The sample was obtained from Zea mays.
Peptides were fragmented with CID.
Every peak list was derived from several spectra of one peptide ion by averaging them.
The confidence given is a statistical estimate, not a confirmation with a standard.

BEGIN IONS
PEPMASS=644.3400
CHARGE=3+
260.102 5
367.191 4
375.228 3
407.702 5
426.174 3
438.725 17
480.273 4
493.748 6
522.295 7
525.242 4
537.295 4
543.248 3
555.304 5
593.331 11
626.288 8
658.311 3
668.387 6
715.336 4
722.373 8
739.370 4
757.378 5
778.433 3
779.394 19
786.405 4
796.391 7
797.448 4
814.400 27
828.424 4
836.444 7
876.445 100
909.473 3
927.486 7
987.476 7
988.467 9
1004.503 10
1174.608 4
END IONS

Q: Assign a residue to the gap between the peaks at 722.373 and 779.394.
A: Measured gap 57.021 versus residue mass 57.021: a match to glycine (G).

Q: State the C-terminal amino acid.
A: Residue: arginine (R).

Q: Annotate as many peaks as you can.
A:
260.102,b(2)
375.228,y(3)
426.174,b(4)-H2O
438.725,y(8)++
493.748,y(9)-H2O++
522.295,y(4)
525.242,b(5)-H2O
543.248,b(5)
555.304,int(PSVTLG)
593.331,y(5)
626.288,b(6)-H2O
722.373,y(6)
739.370,b(7)-H2O
757.378,b(7)
779.394,y(7)
786.405,a(8)
796.391,b(8)-H2O
814.400,b(8)
836.444,y(16)++
876.445,y(8)
909.473,b(9)-H2O
927.486,b(9)
987.476,y(9)-NH3
1004.503,y(9)
1174.608,y(11)

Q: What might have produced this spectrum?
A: VC[Carbamidomethyl]PSVTLGLQPGEAFTVR (secure)

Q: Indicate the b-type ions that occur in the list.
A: b2, b5, b7, b8 and b9.

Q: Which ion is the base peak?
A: You are looking at y(8) at m/z 876.445, which corresponds to the last 8 residues (PGEAFTVR), charge 1+.

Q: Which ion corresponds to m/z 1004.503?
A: The ion y(9) gives the peak at m/z 1004.503; it corresponds to the last 9 residues (QPGEAFTVR), charge 1+.